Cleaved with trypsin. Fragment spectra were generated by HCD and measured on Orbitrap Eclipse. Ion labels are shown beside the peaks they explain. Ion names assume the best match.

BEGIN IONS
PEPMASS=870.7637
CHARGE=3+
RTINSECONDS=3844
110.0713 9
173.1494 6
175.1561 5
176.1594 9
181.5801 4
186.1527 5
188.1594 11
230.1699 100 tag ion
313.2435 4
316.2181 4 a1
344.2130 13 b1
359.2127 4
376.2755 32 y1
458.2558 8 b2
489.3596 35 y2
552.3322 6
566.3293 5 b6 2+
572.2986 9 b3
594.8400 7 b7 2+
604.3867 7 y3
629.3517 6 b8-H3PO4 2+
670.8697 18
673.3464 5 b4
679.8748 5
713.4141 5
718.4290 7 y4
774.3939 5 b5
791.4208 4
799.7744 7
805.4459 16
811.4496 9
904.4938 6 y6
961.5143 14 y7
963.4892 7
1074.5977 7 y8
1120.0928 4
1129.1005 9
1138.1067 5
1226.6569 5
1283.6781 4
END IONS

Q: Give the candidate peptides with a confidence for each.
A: (+229.16)-NNNTTK(+229.16)GS(+79.97)T(+79.97)LGGENDLK(+229.16)
Confidence in the match: confident

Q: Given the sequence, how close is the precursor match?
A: From the calculated m/z, 870.7642, an error of -0.6 ppm follows.